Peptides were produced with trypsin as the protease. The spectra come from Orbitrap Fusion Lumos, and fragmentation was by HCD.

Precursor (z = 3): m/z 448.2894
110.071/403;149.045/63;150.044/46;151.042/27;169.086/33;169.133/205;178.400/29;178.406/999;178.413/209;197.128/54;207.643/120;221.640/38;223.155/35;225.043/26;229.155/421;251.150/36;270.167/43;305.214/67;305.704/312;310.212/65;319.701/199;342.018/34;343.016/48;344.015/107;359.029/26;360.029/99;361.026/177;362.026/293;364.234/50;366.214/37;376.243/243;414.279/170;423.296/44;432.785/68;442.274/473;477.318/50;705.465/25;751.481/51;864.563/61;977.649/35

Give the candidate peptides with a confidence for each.
(tmtpro)-HPVLLLHPL (confident)

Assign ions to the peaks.
b1+: 442.274
y2+: 229.155
immonium H: 110.071
b4++: 376.243
internal-PV-CO: 169.133
b3++: 319.701
a1+: 414.279
b5++: 432.785
cleaved tag: 305.214
internal-PVL: 310.212
b5+: 864.563
internal-PV: 197.128
b4+: 751.481
internal-LLLH: 477.318
internal-LLH: 364.234
internal-PVLL: 423.296
b2++: 270.167
b1++: 221.640
y3+: 366.214
internal-LH: 251.150
b6+: 977.649
internal-LH-CO: 223.155
y6+: 705.465

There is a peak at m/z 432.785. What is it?
The peak at m/z 432.785 is the ion b5++, which here means the first 5 residues (HPVLL), charge 2+.